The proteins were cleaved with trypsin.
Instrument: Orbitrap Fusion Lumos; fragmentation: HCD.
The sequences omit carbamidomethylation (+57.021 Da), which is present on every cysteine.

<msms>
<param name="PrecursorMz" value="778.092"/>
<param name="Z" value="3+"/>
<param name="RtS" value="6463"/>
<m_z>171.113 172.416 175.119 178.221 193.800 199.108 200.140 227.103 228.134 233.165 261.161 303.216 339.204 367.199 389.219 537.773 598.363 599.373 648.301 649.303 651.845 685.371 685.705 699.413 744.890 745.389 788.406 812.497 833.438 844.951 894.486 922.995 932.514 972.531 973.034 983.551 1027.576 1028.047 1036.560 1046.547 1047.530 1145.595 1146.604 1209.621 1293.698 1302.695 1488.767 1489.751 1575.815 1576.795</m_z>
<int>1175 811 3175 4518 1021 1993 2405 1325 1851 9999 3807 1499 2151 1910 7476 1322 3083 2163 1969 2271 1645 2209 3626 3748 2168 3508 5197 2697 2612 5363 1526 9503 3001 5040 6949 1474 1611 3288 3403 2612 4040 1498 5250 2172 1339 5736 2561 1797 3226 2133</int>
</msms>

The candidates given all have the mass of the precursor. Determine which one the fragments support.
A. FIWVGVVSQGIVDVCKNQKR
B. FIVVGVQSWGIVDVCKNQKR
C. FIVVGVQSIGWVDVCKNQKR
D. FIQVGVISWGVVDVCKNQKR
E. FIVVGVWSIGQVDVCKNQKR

The answer is D. Tally of matched b and y ions: 9 for A, 9 for B, 9 for C, 19 for D and 9 for E.

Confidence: 99%
Peak identities: 175.12 -> y(1), 303.22 -> y(2), 833.44 -> y(6), 932.51 -> y(7), 1047.53 -> y(8), 1146.60 -> y(9), 1302.70 -> y(11), 651.85 -> y(11)++, 1488.77 -> y(12), 744.89 -> y(12)++, 1575.82 -> y(13), 788.41 -> y(13)++, 844.95 -> y(14)++, 923.00 -> y(16)++, 972.53 -> y(17)++, 1036.56 -> y(18)++, 261.16 -> b(2), 389.22 -> b(3), 894.49 -> b(16)++, 1028.05 -> y(18)-NH3++, 233.17 -> a(2), 200.14 -> int. QV-CO, 228.13 -> int. QV, 745.39 -> y(12)++ iso1, 973.03 -> y(17)++ iso1